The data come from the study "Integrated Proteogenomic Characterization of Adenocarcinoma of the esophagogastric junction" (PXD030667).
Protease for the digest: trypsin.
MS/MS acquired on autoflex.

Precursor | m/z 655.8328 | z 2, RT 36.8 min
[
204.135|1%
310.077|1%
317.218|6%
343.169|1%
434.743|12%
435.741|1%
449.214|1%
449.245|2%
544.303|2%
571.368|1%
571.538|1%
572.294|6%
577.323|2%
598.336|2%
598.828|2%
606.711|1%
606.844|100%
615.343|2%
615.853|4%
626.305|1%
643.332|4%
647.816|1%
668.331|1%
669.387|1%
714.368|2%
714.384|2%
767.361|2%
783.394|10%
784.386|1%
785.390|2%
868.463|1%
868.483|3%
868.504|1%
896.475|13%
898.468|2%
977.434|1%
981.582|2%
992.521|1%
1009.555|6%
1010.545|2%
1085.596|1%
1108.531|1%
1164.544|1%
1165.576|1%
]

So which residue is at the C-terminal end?
Lysine [K].

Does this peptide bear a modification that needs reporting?
Yes, it is modified: carbamidomethylation on C3 and phosphorylation on S8.

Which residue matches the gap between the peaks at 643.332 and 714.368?
The two peaks differ by 71.036; this matches alanine (A), residue mass 71.037.

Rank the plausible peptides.
RLC[+57.0215]AAAAS[+79.9663]ILGK
Probability: 99%
Other candidates: none in contention

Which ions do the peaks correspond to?
204.135 [y2 +GK] | 317.218 [y3 +L] | 668.331 [y6 +AS[+79.9663]I] | 572.294 [b5] | 643.332 [b6 +A] | 714.368 [b7 +A] | 1164.544 [b11] | 626.305 [b6-NH3] | 783.394 [b8-H3PO4] | 896.475 [b9-H3PO4] | 977.434 [b9-NH3] | 1009.555 [b10-H3PO4] | 544.303 [a5] | 606.844 [prec-H3PO4++] | 310.077 [int AAS[+79.9663]]

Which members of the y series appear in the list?
y2, y3 and y6.